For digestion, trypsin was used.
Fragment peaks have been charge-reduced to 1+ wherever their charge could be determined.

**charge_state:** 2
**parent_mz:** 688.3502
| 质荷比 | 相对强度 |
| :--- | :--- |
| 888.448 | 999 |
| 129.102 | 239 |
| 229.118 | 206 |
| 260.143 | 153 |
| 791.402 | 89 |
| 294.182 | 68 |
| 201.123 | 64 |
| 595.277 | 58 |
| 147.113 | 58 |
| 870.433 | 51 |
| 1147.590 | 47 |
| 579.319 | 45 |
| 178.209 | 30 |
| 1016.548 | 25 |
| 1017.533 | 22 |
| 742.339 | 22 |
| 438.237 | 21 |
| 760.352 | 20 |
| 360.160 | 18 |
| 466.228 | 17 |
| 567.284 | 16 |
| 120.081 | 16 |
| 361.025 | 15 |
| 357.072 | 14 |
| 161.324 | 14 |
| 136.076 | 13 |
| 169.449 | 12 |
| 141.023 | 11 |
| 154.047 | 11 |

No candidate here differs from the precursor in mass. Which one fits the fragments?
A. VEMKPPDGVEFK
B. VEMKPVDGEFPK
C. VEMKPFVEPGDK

Selected: A, VEMKPPDGVEFK.

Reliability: almost certain
Identified fragments: 147.11 (y1) | 294.18 (y2) | 579.32 (y5) | 791.40 (y7) | 888.45 (y8) | 1016.55 (y9) | 1147.59 (y10) | 229.12 (b2) | 360.16 (b3) | 129.10 (y1-18) | 870.43 (y8-18) | 201.12 (a2) | 260.14 (internal MK) | 438.24 (internal KPPD) | 466.23 (internal PPDGV) | 595.28 (internal PPDGVE) | 120.08 (imm. F)